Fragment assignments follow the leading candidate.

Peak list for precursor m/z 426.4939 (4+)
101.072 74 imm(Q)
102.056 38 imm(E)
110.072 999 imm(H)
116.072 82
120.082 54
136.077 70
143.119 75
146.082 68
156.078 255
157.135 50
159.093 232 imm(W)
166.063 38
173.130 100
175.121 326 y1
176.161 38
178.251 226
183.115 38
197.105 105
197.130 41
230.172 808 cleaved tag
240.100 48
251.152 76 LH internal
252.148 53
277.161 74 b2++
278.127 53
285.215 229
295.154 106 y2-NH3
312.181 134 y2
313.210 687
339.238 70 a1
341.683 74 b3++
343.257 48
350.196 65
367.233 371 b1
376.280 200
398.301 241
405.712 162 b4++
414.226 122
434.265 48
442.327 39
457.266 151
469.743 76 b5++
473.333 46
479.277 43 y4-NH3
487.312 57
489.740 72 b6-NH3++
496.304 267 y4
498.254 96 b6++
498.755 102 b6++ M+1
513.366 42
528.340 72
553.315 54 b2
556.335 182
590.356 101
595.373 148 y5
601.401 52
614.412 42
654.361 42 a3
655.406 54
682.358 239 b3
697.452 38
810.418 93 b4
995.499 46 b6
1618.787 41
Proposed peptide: [+229.1629]-HWEQQGIVALHR
Conf.: confident
Could also be: none in contention
Modifications: a TMT 6/10/11-plex tag on the N-terminus | Calculated monoisotopic mass: 1701.9266 Da | Error: +11.7 ppm | Intensity explained: 55% | Bonds covered: 10 of 11 | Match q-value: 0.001 | Precursor neutral mass: 1701.946 Da | Order taken from the database: A9-L10

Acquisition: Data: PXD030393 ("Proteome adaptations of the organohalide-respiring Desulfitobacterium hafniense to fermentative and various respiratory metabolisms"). Material from Desulfitobacterium hafniense DCB-2 was analysed. Recorded for this sample: strain: DCB-2; material: cells; extract: OFF-Gel peptide fraction; fraction: 10. enzyme=trypsin. The fragmentation method was HCD, and the measurements were made on Orbitrap Fusion Lumos.